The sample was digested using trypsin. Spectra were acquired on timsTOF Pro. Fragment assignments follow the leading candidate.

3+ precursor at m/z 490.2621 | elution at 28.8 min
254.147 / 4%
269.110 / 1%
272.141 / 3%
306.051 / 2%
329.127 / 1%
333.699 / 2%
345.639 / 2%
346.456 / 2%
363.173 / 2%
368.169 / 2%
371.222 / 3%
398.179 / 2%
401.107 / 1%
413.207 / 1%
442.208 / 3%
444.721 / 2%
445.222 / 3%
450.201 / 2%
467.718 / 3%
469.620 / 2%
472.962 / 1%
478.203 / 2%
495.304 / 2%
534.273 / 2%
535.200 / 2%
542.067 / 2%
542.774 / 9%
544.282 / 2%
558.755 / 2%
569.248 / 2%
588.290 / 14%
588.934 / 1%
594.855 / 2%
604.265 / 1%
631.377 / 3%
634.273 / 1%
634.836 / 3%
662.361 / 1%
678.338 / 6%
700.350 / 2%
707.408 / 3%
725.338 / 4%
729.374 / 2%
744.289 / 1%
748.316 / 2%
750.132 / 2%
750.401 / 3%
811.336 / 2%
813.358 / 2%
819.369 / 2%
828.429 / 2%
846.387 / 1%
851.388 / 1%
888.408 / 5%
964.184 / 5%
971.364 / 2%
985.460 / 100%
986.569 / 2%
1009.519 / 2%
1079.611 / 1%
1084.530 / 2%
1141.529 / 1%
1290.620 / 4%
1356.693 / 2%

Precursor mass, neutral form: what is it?
Multiplying (m/z − 1.00728) by 3 gives a neutral mass of 1467.764 Da.

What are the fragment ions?
* 254.147 = b3-H2O
* 363.173 = y5++
* 398.179 = int. PYH
* 542.774 = y8++
* 588.290 = y4
* 634.836 = y10++
* 678.338 = y11++
* 725.338 = y5
* 888.408 = y6
* 985.460 = y7
* 1084.530 = y8

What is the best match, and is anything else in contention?
ISALVPYHFHER (firm, 99%)

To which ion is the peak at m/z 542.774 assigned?
The ion y8++ accounts for m/z 542.774: the last 8 residues (VPYHFHER), charge 2+.

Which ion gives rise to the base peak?
m/z 985.460: y7, the last 7 residues (PYHFHER), charge 1+.

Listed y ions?
y4, y5, y6, y7, y8, y10 and y11.

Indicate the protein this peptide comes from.
Transporter (SAMN05444388_102590, A0A1M5JLB0), residues 107 to 118 (not unique: other genes encoding it, 1).